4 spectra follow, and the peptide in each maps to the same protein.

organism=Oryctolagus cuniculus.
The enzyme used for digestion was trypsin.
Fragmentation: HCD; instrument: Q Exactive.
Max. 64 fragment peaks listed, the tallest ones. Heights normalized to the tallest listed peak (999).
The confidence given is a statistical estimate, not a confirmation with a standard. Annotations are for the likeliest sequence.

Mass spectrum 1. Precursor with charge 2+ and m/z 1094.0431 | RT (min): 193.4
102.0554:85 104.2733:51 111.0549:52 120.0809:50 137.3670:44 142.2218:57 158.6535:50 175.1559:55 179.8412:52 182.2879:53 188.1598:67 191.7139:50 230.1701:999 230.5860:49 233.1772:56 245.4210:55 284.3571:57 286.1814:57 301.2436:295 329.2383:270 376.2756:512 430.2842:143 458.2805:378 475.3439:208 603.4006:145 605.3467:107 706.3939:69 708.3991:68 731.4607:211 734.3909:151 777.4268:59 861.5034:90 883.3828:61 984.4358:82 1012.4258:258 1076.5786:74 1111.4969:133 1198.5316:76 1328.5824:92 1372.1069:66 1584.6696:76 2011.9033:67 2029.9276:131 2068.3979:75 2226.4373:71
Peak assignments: 376.2756: y1 +K[TMT6plex], 475.3439: y2 +V, 603.4006: y3 +Q, 731.4607: y5 +GA, 1076.5786: y8 +SEE, 329.2383: b1 +[TMT6plex]-V, 458.2805: b2 +E, 605.3467: b3 +F, 734.3909: b4 +E, 883.3828: b5 +C[Methylthio], 1012.4258: b6 +E, 1111.4969: b7 +V, 1198.5316: b8 +S, 1584.6696: b12, 301.2436: a1, 430.2842: a2, 706.3939: a4, 984.4358: a6, 102.0554: imm. E, 120.0809: imm. F, 230.1701: tag ion
Leading candidate: [TMT6plex]-VEFEC[Methylthio]EVSEEGAQVK[TMT6plex], probability 0.99

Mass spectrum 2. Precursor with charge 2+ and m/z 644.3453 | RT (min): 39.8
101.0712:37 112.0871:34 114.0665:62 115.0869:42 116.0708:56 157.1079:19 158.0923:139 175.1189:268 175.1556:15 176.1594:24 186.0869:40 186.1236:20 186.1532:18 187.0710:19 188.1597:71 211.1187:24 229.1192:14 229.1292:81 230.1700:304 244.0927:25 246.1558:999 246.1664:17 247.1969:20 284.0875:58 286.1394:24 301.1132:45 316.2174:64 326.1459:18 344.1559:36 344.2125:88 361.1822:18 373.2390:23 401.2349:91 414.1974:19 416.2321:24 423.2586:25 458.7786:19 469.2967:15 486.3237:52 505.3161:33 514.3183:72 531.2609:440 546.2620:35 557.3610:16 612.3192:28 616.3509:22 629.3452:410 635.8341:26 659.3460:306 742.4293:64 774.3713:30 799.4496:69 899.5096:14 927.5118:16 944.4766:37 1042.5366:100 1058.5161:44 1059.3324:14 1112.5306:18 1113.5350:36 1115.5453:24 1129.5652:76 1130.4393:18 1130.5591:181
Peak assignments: 175.1189: y1 +R, 246.1558: y2 +A, 361.1822: y3 +D, 546.2620: y5 +GQ, 659.3460: y6 +L, 774.3713: y7 +D, 944.4766: y9 +GL, 344.2125: b1 +[TMT6plex]-N, 401.2349: b2 +G, 514.3183: b3 +L, 629.3452: b4 +D, 742.4293: b5 +L, 799.4496: b6 +G, 927.5118: b7 +Q, 1042.5366: b8 +D, 157.1079: y1-H2O, 158.0923: y1-NH3, 229.1292: y2-NH3, 344.1559: y3-NH3, 612.3192: b4-NH3, 316.2174: a1, 373.2390: a2, 486.3237: a3, 899.5096: a7, 635.8341: precursor-NH3++, 186.0869: internal-GQ, 187.0710: internal-DA, 229.1192: internal-LD, 244.0927: internal-QD, 286.1394: internal-GLD, 301.1132: internal-GQD, 414.1974: internal-DLGQ, 101.0712: imm. Q, 112.0871: imm. R-NH3, 230.1700: tag ion
Leading candidate: [TMT6plex]-NGLDLGQDAR, probability 0.99

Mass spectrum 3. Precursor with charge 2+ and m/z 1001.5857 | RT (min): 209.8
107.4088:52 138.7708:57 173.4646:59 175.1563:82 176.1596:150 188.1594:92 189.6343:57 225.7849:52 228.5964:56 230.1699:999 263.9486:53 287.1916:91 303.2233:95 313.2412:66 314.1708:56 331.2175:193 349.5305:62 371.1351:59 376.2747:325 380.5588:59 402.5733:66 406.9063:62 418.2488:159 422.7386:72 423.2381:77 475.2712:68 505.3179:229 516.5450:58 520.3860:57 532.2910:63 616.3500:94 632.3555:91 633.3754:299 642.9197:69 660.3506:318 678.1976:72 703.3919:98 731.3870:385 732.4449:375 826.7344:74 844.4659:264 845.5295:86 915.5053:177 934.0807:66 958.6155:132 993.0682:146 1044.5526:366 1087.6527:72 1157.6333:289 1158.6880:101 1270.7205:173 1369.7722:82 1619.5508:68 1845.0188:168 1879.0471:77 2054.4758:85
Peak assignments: 376.2747: y1 +K[TMT6plex], 505.3179: y2 +E, 633.3754: y3 +Q, 732.4449: y4 +V, 845.5295: y5 +I, 958.6155: y6 +L, 1087.6527: y7 +E, 1158.6880: y8 +A, 331.2175: b1 +[TMT6plex]-T, 418.2488: b2 +S, 475.2712: b3 +G, 532.2910: b4 +G, 660.3506: b5 +Q, 731.3870: b6 +A, 844.4659: b7 +L, 915.5053: b8 +A, 1044.5526: b9 +E, 1157.6333: b10 +L, 1270.7205: b11 +I, 1369.7722: b12 +V, 616.3500: y3-NH3, 303.2233: a1, 632.3555: a5, 703.3919: a6, 993.0682: precursor-NH3++, 314.1708: internal-LAE, 230.1699: tag ion
Leading candidate: [TMT6plex]-TSGGQALAELIVQEK[TMT6plex], probability 0.99

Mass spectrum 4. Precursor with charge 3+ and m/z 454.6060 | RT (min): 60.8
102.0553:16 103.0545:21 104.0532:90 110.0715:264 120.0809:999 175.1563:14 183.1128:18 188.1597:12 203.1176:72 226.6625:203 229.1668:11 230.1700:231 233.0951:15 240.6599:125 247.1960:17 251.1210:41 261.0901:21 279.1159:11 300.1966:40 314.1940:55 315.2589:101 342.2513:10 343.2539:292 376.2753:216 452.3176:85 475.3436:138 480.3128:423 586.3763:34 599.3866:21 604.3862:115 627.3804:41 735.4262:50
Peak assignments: 376.2753: y1 +K[TMT6plex], 475.3436: y2 +V, 604.3862: y3 +E, 735.4262: y4 +M, 343.2539: b1 +[TMT6plex]-L, 480.3128: b2 +H, 240.6599: b2++, 627.3804: b3 +F, 314.1940: b3++, 586.3763: y3-H2O, 315.2589: a1, 452.3176: a2, 599.3866: a3, 233.0951: internal-ME-CO, 251.1210: internal-FM-CO, 261.0901: internal-ME, 279.1159: internal-FM, 102.0553: imm. E, 104.0532: imm. M, 110.0715: imm. H, 120.0809: imm. F, 230.1700: tag ion
Leading candidate: [TMT6plex]-LHFMEVK[TMT6plex], probability 0.99

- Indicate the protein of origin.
  Myosin-binding protein C, cardiac-type (MYBPC3, A0A5F9D9Z5).

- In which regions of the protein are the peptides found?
  VEFECEVSEEGAQVK (472-486), TSGGQALAELIVQEK (530-544), LHFMEVK (606-612), NGLDLGQDAR (1193-1202).

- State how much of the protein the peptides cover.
  4% (47 of 1250 residues).